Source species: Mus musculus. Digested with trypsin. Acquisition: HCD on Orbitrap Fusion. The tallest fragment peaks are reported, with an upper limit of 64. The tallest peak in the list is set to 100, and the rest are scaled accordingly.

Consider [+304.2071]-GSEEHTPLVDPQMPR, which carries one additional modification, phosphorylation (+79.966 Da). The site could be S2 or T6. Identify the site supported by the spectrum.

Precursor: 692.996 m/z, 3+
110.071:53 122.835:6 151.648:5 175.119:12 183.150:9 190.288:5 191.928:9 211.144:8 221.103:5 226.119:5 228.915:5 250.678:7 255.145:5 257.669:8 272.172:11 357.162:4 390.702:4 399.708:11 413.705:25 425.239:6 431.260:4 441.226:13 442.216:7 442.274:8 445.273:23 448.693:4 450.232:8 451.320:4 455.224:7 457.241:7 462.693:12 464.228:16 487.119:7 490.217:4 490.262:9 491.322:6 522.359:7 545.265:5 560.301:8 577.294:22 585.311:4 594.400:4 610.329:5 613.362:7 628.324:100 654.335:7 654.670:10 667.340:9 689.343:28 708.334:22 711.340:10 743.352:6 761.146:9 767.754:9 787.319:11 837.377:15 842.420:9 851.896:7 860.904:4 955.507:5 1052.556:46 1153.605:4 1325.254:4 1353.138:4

Answer: S2 ([+304.2071]-GS[+79.9663]EEHTPLVDPQMPR). The ion evidence from b5++ at 462.693, b4 at 787.319 and y10 at 1153.605 matches a modified S2 and not a modification on T6.

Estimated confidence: 99%
Fragment matches:
mz,ion
110.071,Imm-H
175.119,y1
183.150,internal PL-CO
211.144,internal PL
226.119,internal PQ
255.145,y2-NH3
272.172,y2
357.162,internal PQM
413.705,b5-H3PO4++
425.239,internal PLVD
431.260,b2-H3PO4
462.693,b5++
464.228,b6-H3PO4++
560.301,b3-H3PO4
628.324,y5
689.343,b4-H3PO4
743.352,y6
787.319,b4
842.420,y7
955.507,y8
1052.556,y9
1153.605,y10